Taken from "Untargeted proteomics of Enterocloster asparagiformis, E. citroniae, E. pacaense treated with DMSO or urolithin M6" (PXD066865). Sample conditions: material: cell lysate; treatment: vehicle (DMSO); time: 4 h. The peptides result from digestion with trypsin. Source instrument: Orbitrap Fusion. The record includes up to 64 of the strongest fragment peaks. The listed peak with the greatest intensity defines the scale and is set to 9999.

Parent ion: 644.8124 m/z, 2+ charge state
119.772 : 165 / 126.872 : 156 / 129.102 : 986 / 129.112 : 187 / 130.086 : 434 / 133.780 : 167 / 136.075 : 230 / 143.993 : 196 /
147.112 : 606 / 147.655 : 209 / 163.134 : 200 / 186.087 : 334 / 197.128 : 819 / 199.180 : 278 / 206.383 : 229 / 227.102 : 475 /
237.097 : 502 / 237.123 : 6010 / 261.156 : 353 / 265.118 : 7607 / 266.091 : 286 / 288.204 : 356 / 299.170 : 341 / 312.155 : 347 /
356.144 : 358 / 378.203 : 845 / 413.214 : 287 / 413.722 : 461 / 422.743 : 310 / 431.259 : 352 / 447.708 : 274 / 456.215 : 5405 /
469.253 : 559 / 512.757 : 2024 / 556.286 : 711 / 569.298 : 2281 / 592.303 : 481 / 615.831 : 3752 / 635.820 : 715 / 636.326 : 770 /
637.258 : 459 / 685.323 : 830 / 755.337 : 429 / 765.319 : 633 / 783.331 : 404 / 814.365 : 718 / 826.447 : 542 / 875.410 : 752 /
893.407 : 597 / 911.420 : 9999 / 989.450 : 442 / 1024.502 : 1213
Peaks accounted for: 911.420: y8, 265.118: b2, 237.123: a2, 456.215: y8(2+), 512.757: y9(2+), 1024.502: y9, 129.102: y1-H2O, 378.203: b3, 685.323: y6, 814.365: y7, 556.286: y5, 147.112: y1, 893.407: y8-H2O, 469.253: y4, 227.102: int(PE), 637.258: int(PEESGH), 130.086: y1-NH3, 356.144: int(PEE), 447.708: y8-NH3(2+), 136.075: imm Y
Match: TYLPEESGHQK
Estimated confidence: secure, 99%
Mods: none
Molecular formula: C56H85N15O20
Mass error: +0.6 ppm
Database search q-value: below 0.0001
Source protein: Polyprenyl synthetase family protein (WMQ36_12205, A0ABV1D5R8)
Observed mass: 1287.610 Da
Order not fixed by the main ion series: T1-Y2, G8-Q10